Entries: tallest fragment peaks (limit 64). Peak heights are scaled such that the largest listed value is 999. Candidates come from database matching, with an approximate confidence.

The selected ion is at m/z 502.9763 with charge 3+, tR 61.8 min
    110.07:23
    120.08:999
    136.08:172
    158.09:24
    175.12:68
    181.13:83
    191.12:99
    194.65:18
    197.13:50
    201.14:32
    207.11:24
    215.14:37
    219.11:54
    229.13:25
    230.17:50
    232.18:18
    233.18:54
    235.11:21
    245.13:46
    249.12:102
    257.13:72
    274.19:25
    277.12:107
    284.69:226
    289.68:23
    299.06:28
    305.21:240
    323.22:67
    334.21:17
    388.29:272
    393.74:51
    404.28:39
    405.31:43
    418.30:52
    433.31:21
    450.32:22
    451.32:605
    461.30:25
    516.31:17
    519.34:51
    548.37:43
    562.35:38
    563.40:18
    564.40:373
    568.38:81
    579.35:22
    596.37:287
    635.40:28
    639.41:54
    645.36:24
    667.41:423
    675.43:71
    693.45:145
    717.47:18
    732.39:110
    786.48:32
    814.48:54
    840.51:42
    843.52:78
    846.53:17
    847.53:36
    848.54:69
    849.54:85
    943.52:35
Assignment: K(+304.21)YAFELK(+304.21) - 55%; (+304.21)-KYAFELK(+304.21) - 20%
Same sequence; the site is what is uncertain.
Observed mass: 1505.907 Da
Fragment annotation under the best match: 120.08 [imm. F] | 136.08 [imm. Y] | 191.12 [int AF-CO] | 207.11 [int YA-CO] | 219.11 [int AF] | 235.11 [int YA] | 249.12 [int FE-CO] | 277.12 [int FE] | 289.68 [b2-H2O^2] | 305.21 [tag ion] | 334.21 [b3^2] | 405.31 [a1] | 433.31 [y1-H2O] | 451.32 [y1] | 564.40 [y2] | 568.38 [a2] | 579.35 [b2-NH3] | 596.37 [b2] | 639.41 [a3] | 667.41 [b3] | 675.43 [y3-H2O] | 693.45 [y3] | 786.48 [a4] | 814.48 [b4] | 840.51 [y4] | 943.52 [b5]

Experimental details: The specimen is from Homo sapiens. Protease for the digest: trypsin. MS/MS on Orbitrap Exploris 480, fragmentation by HCD.